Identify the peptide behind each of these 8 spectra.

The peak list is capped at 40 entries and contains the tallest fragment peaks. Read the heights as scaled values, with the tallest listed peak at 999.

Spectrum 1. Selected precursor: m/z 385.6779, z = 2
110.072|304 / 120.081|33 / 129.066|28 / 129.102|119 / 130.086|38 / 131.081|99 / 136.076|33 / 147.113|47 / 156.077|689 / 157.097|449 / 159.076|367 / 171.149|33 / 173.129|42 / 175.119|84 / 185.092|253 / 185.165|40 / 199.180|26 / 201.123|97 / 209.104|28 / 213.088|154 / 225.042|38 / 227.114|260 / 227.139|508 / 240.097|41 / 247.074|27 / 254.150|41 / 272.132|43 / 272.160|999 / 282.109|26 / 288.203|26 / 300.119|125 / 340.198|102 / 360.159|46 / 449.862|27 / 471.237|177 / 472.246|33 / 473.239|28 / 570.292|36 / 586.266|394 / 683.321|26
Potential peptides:
1) SPDMLAH - 99%
Intensity explained: 51%
Protein: AP-1 complex subunit gamma-1 (AP1G1, O43747)
Protein positions: 205-211
Explained peaks: [(156.077, "y(1)"), (157.097, "a(2)"), (586.266, "y(5)"), (110.072, "Imm-H"), (227.114, "y(2)"), (185.092, "b(2)"), (471.237, "y(4)"), (213.088, "int PD"), (300.119, "b(3)"), (340.198, "y(3)"), (360.159, "int DML"), (209.104, "y(2)-H2O"), (247.074, "int DM"), (282.109, "b(3)-H2O"), (683.321, "y(6)")]

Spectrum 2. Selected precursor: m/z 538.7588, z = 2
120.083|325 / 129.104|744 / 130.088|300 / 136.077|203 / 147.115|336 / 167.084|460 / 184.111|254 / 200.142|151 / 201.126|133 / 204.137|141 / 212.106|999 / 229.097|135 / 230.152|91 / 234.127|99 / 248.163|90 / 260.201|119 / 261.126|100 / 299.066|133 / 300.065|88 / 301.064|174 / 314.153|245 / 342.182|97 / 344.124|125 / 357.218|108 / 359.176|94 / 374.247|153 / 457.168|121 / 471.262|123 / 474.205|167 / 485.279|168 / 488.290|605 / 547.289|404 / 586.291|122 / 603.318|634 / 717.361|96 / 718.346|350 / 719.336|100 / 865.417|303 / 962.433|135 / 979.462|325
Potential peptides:
1) PNFDN(deam)NNIK - 90%
2) PNFDNN(deam)NIK - 10%
The site of the modification is ambiguous.
Intensity explained: 69%
Protein: DnaJ homolog subfamily B member 11 (DNAJB11, Q9UBS4)
Protein positions: 307-315
Explained peaks, assuming the first: [(212.106, "b(2)"), (129.104, "y(1)-H2O"), (603.318, "y(5)"), (488.290, "y(4)"), (718.346, "y(6)"), (147.115, "y(1)"), (979.462, "y(8)"), (120.083, "Imm-F"), (865.417, "y(7)"), (130.088, "y(1)-NH3"), (184.111, "a(2)"), (474.205, "b(4)"), (374.247, "y(3)"), (229.097, "int NN"), (962.433, "y(8)-NH3"), (344.124, "int N(deam)NN"), (471.262, "y(4)-NH3"), (586.291, "y(5)-NH3"), (260.201, "y(2)"), (357.218, "y(3)-NH3"), (342.182, "int NNI"), (359.176, "b(3)")]

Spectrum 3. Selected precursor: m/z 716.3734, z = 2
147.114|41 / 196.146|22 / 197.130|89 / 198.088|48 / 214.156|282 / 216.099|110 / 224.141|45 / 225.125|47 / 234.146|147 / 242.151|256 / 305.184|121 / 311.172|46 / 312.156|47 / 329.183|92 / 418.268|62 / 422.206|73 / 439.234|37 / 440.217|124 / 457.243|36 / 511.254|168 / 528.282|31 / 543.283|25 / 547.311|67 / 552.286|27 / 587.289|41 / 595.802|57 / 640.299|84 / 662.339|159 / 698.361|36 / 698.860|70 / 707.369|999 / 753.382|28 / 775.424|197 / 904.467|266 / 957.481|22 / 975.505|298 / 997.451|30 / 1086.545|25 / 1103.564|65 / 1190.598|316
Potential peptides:
1) QLSQAELDELASK - 99%
Intensity explained: 93%
Protein: EF-hand domain-containing protein 1 (EFHC1, Q5JVL4)
Protein positions: 56-68
Explained peaks: [(707.369, "precursor-H2O²⁺"), (1190.598, "y(11)"), (975.505, "y(9)"), (214.156, "a(2)"), (904.467, "y(8)"), (242.151, "b(2)"), (775.424, "y(7)"), (511.254, "b(5)-NH3"), (662.339, "y(6)"), (234.146, "y(2)"), (440.217, "b(4)-NH3"), (305.184, "y(3)"), (216.099, "int SQ"), (329.183, "b(3)"), (640.299, "b(6)-NH3"), (547.311, "y(5)"), (1103.564, "y(10)"), (418.268, "y(4)"), (595.802, "y(11)²⁺"), (198.088, "int SQ-H2O"), (312.156, "b(3)-NH3"), (225.125, "b(2)-NH3"), (311.172, "b(3)-H2O"), (224.141, "b(2)-H2O"), (587.289, "y(11)-NH3²⁺"), (147.114, "y(1)"), (439.234, "b(4)-H2O"), (457.243, "b(4)"), (528.282, "b(5)"), (997.451, "b(9)-NH3"), (753.382, "b(7)-NH3"), (552.286, "y(10)²⁺"), (543.283, "y(10)-H2O²⁺"), (1086.545, "y(10)-NH3")]

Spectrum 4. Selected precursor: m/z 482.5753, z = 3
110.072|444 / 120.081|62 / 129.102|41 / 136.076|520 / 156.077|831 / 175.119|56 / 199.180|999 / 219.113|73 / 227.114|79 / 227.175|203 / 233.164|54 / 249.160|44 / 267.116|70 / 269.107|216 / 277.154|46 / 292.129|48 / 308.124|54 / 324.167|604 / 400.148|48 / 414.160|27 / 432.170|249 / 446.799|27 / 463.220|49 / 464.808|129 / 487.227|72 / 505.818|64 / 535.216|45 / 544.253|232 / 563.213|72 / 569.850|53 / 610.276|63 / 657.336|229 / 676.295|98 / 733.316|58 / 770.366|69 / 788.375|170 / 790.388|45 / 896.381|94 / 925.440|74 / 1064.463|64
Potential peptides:
1) LLYMHMLGYPAH - 99%
Intensity explained: 81%
Protein: AP-1 complex subunit gamma-1 (AP1G1, O43747)
Protein positions: 53-64
Explained peaks: [(199.180, "a(2)"), (156.077, "y(1)"), (324.167, "y(3)"), (136.076, "Imm-Y"), (110.072, "Imm-H"), (432.170, "int YMH"), (544.253, "y(5)"), (657.336, "y(6)"), (269.107, "int MH"), (227.175, "b(2)"), (788.375, "y(7)"), (227.114, "y(2)"), (925.440, "y(8)"), (563.213, "int YMHM"), (487.227, "y(4)"), (610.276, "y(10)²⁺"), (463.220, "y(8)²⁺"), (400.148, "int MHM"), (277.154, "int LY"), (249.160, "int LY-CO")]

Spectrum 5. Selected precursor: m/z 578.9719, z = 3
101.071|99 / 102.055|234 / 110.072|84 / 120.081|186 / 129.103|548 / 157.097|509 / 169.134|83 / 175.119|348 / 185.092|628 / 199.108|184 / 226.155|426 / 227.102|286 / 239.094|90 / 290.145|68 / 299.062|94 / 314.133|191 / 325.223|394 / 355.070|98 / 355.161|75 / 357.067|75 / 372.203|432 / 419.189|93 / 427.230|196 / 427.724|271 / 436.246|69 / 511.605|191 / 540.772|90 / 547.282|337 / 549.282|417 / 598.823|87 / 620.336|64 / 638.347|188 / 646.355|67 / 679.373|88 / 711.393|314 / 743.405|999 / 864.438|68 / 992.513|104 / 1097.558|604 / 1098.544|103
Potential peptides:
1) SPEPKVPEQPVKEDR - 99%
Intensity explained: 83%
Protein: A-kinase anchor protein 3 (AKAP3, O75969)
Protein positions: 612-626
Explained peaks: [(743.405, "y(6)"), (185.092, "b(2)"), (1097.558, "y(9)"), (157.097, "a(2)"), (372.203, "y(6)²⁺"), (226.155, "int PK"), (549.282, "y(9)²⁺"), (325.223, "int PKV"), (175.119, "y(1)"), (547.282, "y(4)"), (711.393, "y(12)²⁺"), (227.102, "int PE"), (427.724, "y(7)-NH3²⁺"), (102.055, "Imm-E"), (427.230, "y(7)-H2O²⁺"), (314.133, "b(3)"), (638.347, "b(6)"), (199.108, "int PE-CO"), (992.513, "b(9)"), (101.071, "Imm-Q"), (419.189, "y(3)"), (540.772, "y(9)-NH3²⁺"), (679.373, "int PKVPEQ"), (598.823, "y(10)²⁺"), (355.161, "int PEQ"), (290.145, "y(2)"), (864.438, "b(8)"), (646.355, "y(5)"), (620.336, "b(6)-H2O")]

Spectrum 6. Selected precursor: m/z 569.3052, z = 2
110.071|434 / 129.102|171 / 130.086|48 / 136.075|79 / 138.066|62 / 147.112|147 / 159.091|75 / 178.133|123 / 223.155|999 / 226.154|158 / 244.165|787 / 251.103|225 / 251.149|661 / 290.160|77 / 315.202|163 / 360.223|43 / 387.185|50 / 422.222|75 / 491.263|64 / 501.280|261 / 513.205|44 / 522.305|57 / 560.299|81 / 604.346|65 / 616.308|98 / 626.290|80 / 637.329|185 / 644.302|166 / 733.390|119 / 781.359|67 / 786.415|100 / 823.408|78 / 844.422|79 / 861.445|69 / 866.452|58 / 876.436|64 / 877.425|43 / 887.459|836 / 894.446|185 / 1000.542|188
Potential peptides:
1) HITGIDWAPK - 99%
Intensity explained: 80%
Protein: Actin-related protein 2/3 complex subunit 1A (ARPC1A, Q92747)
Protein positions: 54-63
Explained peaks: [(223.155, "a(2)"), (887.459, "y(8)"), (244.165, "y(2)"), (251.149, "b(2)"), (110.071, "Imm-H"), (501.280, "y(4)"), (1000.542, "y(9)"), (637.329, "b(6)"), (894.446, "b(8)"), (129.102, "y(1)-H2O"), (315.202, "y(3)"), (226.154, "y(2)-H2O"), (147.112, "y(1)"), (786.415, "y(7)"), (616.308, "y(5)"), (560.299, "precursor-H2O²⁺"), (823.408, "b(7)"), (159.091, "Imm-W"), (876.436, "b(8)-H2O"), (866.452, "a(8)"), (522.305, "b(5)"), (387.185, "int TGID"), (130.086, "y(1)-NH3")]

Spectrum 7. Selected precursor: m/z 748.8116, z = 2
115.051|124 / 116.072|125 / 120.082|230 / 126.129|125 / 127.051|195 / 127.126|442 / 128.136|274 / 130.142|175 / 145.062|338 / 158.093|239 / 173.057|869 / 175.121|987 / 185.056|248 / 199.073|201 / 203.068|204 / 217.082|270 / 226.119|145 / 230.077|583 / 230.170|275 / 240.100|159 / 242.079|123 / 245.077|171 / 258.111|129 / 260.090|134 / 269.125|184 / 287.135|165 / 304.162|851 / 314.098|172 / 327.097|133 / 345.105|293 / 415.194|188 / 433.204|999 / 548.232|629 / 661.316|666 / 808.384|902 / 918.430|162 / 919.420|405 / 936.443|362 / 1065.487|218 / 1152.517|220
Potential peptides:
1) DGGDSEQFIDEER - 99%
Intensity explained: 84%
Protein: Salivary acidic proline-rich phosphoprotein 1/2 (PRH1, P02810)
Protein positions: 34-46
Explained peaks: [(433.204, "y(3)"), (175.121, "y(1)"), (808.384, "y(6)"), (173.057, "b(2)"), (304.162, "y(2)"), (661.316, "y(5)"), (548.232, "y(4)"), (230.077, "b(3)"), (919.420, "y(7)-NH3"), (936.443, "y(7)"), (145.062, "a(2)"), (345.105, "b(4)"), (217.082, "int SE"), (185.056, "int DS-H2O"), (158.093, "y(1)-NH3"), (120.082, "Imm-F"), (1152.517, "y(9)"), (1065.487, "y(8)"), (203.068, "int DS"), (199.073, "int SE-H2O"), (415.194, "y(3)-H2O"), (245.077, "int DE"), (287.135, "y(2)-NH3"), (918.430, "y(7)-H2O"), (240.100, "int EQ-H2O"), (260.090, "int GDS"), (327.097, "b(4)-H2O"), (258.111, "int EQ"), (115.051, "int GG"), (242.079, "int GDS-H2O")]

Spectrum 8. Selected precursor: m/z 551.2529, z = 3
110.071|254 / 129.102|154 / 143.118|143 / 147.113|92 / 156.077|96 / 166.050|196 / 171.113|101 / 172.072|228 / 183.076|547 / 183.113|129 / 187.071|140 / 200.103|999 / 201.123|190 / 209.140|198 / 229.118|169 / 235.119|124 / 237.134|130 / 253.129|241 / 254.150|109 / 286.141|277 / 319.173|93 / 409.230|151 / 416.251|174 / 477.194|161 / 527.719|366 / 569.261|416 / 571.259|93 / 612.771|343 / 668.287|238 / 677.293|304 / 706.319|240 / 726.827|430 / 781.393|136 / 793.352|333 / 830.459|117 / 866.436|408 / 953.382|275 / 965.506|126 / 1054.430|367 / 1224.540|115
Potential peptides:
1) AQVEGLTC(cam)SHC(cam)RPH - 99%
Intensity explained: 75%
Protein: Basement membrane-specific heparan sulfate proteoglycan core protein (HSPG2, P98160)
Protein positions: 1297-1310
Explained peaks: [(200.103, "b(2)"), (183.076, "b(2)-NH3"), (726.827, "y(12)²⁺"), (569.261, "y(4)"), (1054.430, "y(8)"), (527.719, "y(8)²⁺"), (612.771, "y(10)²⁺"), (793.352, "y(6)"), (677.293, "y(11)²⁺"), (286.141, "int VEG"), (953.382, "y(7)"), (110.071, "Imm-H"), (253.129, "y(2)"), (706.319, "y(5)"), (668.287, "y(11)-H2O²⁺"), (201.123, "int VE-CO"), (229.118, "int VE"), (477.194, "y(7)²⁺"), (409.230, "y(3)"), (143.118, "int GL-CO"), (187.071, "int EG"), (235.119, "y(2)-H2O"), (1224.540, "y(10)"), (171.113, "int GL"), (156.077, "y(1)")]

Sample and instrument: Species: Homo sapiens. Fragmentation was done with HCD.